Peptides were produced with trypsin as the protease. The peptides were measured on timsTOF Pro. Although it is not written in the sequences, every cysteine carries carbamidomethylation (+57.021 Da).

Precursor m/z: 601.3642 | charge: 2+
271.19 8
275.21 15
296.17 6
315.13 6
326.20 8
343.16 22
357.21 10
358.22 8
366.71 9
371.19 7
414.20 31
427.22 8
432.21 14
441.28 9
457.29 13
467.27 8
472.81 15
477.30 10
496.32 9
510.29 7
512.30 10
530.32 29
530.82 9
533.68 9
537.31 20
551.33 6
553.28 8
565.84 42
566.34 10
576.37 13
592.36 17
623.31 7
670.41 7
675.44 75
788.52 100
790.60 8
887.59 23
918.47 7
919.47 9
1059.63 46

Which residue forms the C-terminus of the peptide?
The residue is lysine (K).

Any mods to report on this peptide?
Reportable modification: yes; deamidation on N3.

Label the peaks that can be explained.
788.52  y7
675.44  y6
1059.63  y10
565.84  y11++
414.20  b5
530.32  y10++
887.59  y8
343.16  AN(deam)GV internal
592.36  parent-H2O++
472.81  y9++
275.21  y2
576.37  y5
477.30  y4
315.13  b4

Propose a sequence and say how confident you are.
AAN(deam)GVIVVTTKK (prob. 99%)

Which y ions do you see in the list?
y2, y4, y5, y6, y7, y8, y9, y10 and y11.

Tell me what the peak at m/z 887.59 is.
The signal at m/z 887.59 is annotated y8: the last 8 residues (VIVVTTKK), charge 1+.

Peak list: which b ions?
b4 and b5.